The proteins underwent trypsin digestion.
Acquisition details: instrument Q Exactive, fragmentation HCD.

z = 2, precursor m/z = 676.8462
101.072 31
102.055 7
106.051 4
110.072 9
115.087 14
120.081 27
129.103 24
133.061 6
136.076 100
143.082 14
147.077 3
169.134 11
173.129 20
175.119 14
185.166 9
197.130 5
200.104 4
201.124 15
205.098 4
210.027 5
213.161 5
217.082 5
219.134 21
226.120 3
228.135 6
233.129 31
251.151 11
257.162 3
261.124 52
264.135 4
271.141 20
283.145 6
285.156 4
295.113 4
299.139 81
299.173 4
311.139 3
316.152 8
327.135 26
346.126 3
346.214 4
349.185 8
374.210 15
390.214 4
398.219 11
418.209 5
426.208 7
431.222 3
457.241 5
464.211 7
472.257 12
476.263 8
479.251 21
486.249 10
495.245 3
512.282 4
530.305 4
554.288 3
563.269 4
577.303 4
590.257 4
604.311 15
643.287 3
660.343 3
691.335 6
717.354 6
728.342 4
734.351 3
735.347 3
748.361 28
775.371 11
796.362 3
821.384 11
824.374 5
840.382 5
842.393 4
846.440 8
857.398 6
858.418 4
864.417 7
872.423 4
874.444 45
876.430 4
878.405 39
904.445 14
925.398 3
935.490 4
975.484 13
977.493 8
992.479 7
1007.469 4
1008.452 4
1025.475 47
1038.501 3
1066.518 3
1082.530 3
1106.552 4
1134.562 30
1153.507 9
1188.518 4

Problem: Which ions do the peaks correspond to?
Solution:
- 106.051: y1 +S
- 219.134: y2 +I
- 479.251: y4 +PY
- 935.490: y9
- 143.082: b2 +AA
- 271.141: b3 +Q
- 418.209: b4 +F
- 590.257: b6 +GD
- 775.371: b8 +KG
- 874.444: b9 +V
- 486.249: b10^2 +P
- 1134.562: b11 +Y
- 201.124: y2-H2O
- 431.222: y8-NH3^2
- 115.087: a2
- 390.214: a4
- 374.210: internal PYI
- 101.072: immonium Q
- 120.081: immonium F
- 136.076: immonium Y

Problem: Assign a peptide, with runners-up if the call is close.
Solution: AAQFGDKGVPYIS (99%)

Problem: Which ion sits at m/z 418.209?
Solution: The peak at m/z 418.209 is b4: the first 4 residues (AAQF), charge 1+.